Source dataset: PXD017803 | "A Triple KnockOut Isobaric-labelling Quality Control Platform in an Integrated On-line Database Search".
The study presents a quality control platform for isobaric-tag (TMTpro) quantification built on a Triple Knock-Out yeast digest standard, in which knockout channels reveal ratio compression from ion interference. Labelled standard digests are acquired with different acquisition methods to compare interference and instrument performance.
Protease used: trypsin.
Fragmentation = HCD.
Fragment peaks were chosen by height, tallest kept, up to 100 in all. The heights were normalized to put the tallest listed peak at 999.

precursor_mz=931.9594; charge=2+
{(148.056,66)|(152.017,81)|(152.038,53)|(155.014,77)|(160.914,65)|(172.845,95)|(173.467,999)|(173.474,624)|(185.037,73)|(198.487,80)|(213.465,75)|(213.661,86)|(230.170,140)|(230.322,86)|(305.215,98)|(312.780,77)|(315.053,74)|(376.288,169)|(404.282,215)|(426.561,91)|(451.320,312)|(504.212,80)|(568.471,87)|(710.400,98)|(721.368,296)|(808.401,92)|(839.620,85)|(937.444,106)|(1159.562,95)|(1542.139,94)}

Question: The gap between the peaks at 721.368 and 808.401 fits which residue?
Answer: The residue matching the gap of 87.033 is serine (S), residue mass 87.032.

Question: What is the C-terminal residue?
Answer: K, that is, lysine.

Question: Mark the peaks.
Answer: y1 451.32, b4 721.37, b1 404.28, a1 376.29, b6 937.44, y4 710.40, cleaved tag 305.22, b5 808.40

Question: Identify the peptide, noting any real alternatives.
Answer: [iTRAQ8plex]-VSDDSESESGDK[iTRAQ8plex]
Confidence: 99%

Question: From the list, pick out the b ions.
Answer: b1, b4, b5 and b6.

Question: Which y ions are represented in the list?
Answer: y1 and y4.